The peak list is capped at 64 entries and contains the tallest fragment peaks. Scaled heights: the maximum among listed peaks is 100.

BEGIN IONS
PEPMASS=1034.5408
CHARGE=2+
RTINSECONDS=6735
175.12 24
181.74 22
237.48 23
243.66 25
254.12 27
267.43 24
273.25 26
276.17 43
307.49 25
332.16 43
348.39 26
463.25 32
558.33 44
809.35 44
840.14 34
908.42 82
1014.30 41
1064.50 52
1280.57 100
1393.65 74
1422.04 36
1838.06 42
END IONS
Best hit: YSVLLVLTDGVVSDMAETR (90%)
Modifications: none
Monoisotopic mass: 2067.0558 Da
Precursor mass error: +5.4 ppm
Backbone bonds with an ion: 8 of 18
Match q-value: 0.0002
Protein: Copine-6 (Cpne6, Q9Z140)
Protein positions: 435-453
Protein's organism: Mus musculus
Neutral mass: 2067.067 Da
Labelled peaks:
- 175.12: y(1)
- 276.17: y(2)
- 332.16: b(3)-18
- 463.25: b(4)
- 558.33: b(5)-18
- 809.35: y(7)
- 908.42: y(8)
- 1064.50: y(10)
- 1280.57: y(12)
- 1393.65: y(13)

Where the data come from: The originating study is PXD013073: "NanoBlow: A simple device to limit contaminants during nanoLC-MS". Taxonomy: Mus musculus. Protease: trypsin. Spectra were acquired by HCD fragmentation; the instrument was Q Exactive.